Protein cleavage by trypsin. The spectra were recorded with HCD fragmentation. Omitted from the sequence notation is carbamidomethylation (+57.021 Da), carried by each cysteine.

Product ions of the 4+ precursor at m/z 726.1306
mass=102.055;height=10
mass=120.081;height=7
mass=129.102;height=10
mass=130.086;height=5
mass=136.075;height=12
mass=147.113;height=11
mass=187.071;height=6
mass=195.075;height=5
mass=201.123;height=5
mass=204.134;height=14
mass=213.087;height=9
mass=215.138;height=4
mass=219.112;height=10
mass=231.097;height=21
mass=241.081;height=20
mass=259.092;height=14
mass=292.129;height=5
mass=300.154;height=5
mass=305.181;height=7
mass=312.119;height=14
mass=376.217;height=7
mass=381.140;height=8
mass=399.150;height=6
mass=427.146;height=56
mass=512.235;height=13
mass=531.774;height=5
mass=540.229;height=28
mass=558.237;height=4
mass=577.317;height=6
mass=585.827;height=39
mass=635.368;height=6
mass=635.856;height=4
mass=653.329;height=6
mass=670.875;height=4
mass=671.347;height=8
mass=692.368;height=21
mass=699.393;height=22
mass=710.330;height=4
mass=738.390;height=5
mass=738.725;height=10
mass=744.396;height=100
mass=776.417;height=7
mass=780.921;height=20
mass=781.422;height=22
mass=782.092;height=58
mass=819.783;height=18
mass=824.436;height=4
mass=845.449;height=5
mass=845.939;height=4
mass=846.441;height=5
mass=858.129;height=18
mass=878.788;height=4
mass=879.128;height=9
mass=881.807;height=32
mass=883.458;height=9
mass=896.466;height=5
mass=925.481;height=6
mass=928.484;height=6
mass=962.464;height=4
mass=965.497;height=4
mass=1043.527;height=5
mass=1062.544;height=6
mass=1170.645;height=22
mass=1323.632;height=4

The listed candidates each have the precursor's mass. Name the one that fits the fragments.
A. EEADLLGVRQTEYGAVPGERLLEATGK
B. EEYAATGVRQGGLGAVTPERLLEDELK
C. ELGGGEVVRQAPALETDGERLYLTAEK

Option A. Matched b and y ions stand at 19 for A, 3 for B and 2 for C.

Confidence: 0.99
Annotation:
102.055,a1
129.102,y1-H2O
130.086,y1-NH3
136.075,imm. Y
147.113,y1
187.071,internal AD
204.134,y2
231.097,a2
241.081,b2-H2O
259.092,b2
292.129,internal YGA
300.154,internal ADL
305.181,y3
312.119,b3-H2O
376.217,y4
427.146,b4-H2O
540.229,b5-H2O
558.237,b5
577.317,y11-NH3^2
585.827,y11^2
635.368,y12^2
670.875,y13^2
692.368,y19^3
699.393,y14^2
710.330,b7-H2O
744.396,y21^3
780.921,y15^2
781.422,y15^2 isotope
782.092,y22^3
819.783,y23^3
845.449,y16^2
858.129,y24^3
881.807,y25^3
965.497,b9-H2O
1170.645,y11